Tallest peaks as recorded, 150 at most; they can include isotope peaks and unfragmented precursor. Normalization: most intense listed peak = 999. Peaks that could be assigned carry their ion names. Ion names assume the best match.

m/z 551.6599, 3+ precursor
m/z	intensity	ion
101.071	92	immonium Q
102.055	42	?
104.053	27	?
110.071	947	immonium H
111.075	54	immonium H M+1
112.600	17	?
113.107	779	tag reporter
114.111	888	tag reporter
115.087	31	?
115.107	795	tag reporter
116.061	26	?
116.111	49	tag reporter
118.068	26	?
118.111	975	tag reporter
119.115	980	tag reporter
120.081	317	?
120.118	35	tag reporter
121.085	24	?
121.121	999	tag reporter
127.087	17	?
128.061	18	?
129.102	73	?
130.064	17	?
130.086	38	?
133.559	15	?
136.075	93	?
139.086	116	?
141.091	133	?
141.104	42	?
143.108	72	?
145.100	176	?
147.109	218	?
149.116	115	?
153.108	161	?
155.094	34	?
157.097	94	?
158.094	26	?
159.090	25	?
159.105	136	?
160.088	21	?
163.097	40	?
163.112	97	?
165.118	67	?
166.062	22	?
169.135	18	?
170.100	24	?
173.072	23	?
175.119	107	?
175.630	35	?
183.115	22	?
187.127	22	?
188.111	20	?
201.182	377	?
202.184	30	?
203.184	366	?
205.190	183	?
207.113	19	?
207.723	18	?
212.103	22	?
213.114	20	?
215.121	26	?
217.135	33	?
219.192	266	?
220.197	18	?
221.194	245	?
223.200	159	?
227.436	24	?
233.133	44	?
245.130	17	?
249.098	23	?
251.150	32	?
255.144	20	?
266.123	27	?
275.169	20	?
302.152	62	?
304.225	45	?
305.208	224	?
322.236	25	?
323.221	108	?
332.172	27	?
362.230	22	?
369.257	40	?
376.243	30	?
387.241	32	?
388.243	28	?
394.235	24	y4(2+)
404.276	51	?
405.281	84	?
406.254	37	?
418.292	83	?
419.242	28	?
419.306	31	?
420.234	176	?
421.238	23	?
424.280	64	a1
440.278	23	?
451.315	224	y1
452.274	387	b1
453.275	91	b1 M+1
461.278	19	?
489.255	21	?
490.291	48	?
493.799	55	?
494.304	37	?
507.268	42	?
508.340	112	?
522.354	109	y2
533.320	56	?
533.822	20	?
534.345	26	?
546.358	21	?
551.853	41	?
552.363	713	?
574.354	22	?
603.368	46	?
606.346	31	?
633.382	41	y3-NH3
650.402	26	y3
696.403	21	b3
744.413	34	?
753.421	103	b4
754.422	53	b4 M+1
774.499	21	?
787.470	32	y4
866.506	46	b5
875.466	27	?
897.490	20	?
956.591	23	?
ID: [iTRAQ8plex]-FPFGIHQAK[iTRAQ8plex]
Estimated confidence: 99%
Close rivals: n/a
Modified residues: an iTRAQ 8-plex tag on the N-terminus and an iTRAQ 8-plex tag on K9
Calculated monoisotopic mass: 1651.9660 Da
Precursor neutral mass: 1651.958 Da

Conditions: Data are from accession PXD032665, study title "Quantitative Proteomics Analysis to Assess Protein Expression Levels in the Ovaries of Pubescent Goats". Taxonomy: Capra hircus. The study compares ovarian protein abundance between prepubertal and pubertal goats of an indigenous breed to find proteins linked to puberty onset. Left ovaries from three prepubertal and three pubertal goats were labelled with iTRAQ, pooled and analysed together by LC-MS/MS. Sample details: strain: Anhui white goat; material: ovary; itraq mix: prepubertal and pubertal ovaries. The proteins underwent trypsin digestion. For these measurements the instrument was Q Exactive HF.